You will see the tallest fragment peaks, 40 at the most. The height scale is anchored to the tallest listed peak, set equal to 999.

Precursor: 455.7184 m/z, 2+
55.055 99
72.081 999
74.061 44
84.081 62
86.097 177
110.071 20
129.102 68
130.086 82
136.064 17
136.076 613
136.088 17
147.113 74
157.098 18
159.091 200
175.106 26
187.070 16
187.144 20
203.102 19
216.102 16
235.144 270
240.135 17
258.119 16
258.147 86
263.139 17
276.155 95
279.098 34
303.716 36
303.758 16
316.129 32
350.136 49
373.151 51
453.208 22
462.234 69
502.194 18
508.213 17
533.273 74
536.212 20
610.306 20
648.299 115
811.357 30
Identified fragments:
ion	m/z
V immonium	72.081
K-NH3 immonium	84.081
y_1-H2O	129.102
y_1-NH3	130.086
Y immonium	136.076
y_1	147.113
W immonium	159.091
int DA	187.070
a_2	235.144
y_2-H2O	258.147
b_2	263.139
y_2	276.155
int YD	279.098
int WE	316.129
int YDA	350.136
int DAW	373.151
y_3	462.234
int DAWE	502.194
y_4	533.273
int YDAW	536.212
y_5	648.299
y_6	811.357
Top candidate: VYDAWEK
Chance of being right: 99%
Modified residues: none
Elemental formula: C43H59N9O13
Calculated mass: 909.4232 Da
Precursor error: -1.1 ppm
Bonds covered: 6 of 6
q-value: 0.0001
Source protein: Glutamate--tRNA ligase (gltX, A0ABM9N0E0)
Residues: 418-424
Taxon: Fructobacillus tropaeoli
Residues the ladder does not order: none

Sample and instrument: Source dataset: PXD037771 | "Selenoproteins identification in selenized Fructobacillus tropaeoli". Origin (species): Fructobacillus tropaeoli. Recorded for this sample: strain: CRL 2034; material: cell-free extract; medium: MRSf; time: 24 h growth; extract: size-exclusion chromatography selenium peak fraction, trypsin digest. Digestion enzyme: trypsin. MS/MS on Q Exactive HF, fragmentation by HCD.